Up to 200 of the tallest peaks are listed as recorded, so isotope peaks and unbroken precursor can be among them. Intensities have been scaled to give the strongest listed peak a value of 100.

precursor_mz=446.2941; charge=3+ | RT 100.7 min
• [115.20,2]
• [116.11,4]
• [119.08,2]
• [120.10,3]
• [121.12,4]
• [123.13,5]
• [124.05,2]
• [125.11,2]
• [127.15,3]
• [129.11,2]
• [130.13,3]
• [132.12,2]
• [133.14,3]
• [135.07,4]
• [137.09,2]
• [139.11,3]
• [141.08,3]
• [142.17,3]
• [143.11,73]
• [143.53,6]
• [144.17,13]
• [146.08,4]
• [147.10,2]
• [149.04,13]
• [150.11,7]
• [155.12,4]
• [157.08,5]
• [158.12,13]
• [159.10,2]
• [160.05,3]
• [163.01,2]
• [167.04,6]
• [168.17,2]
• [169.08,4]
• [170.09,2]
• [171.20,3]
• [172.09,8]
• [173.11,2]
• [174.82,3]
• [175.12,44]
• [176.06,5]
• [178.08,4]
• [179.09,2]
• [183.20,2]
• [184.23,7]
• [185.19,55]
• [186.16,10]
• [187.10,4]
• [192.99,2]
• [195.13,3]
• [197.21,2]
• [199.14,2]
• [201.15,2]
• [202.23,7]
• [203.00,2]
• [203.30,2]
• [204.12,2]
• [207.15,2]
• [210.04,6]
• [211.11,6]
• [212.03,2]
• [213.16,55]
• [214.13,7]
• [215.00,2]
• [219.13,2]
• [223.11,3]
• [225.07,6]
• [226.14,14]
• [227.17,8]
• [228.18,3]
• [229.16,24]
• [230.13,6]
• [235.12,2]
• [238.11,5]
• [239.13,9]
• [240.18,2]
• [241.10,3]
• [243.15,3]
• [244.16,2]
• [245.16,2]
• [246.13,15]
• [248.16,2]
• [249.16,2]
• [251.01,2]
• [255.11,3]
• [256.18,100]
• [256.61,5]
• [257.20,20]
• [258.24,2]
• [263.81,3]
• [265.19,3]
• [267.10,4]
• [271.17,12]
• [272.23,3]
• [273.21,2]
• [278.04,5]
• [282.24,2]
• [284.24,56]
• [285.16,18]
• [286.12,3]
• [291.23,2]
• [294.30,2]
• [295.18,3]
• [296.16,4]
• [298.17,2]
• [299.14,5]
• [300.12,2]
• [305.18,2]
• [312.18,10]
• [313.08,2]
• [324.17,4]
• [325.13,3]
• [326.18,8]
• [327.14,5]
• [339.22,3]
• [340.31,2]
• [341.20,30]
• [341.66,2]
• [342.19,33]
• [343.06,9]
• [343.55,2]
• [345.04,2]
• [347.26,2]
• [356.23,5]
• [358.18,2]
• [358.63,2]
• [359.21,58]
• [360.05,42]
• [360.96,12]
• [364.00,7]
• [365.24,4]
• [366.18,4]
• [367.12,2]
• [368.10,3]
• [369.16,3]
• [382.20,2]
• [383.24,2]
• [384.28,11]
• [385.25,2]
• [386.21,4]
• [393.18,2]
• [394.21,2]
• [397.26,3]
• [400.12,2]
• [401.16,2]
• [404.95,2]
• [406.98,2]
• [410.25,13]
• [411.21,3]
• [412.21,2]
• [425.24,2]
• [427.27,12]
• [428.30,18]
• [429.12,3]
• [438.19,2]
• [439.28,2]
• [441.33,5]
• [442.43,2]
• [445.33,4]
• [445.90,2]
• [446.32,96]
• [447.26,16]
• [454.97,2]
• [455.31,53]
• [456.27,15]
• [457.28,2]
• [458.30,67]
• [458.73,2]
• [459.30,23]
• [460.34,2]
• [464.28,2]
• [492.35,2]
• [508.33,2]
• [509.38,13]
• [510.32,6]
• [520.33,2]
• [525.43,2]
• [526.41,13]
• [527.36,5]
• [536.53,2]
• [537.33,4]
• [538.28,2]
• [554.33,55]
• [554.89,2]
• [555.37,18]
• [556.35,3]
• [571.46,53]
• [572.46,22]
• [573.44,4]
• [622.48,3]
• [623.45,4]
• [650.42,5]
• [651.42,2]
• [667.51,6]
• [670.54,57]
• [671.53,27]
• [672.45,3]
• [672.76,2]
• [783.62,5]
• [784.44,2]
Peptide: [Carbamidomethyl]-LLGNVLVIVLAR [favoured, 65%] or something else [outside chance, 35%]
Precursor neutral mass: 1335.860 Da
Fragment assignments:
143.11	a1
158.12	y1-NH3
175.12	y1
229.16	y2-NH3
246.13	y2
256.18	a2
284.24	b2
341.20	b3
359.21	y3
427.27	a4
455.31	b4
456.27	b4 13C
458.30	y4
554.33	b5
571.46	y5
572.46	y5 13C
667.51	b6
670.54	y6
671.53	y6 13C

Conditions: Peptides were generated by digestion with trypsin. The data were collected using HCD fragmentation. Fragment masses are of low resolution, good to about 0.5 m/z.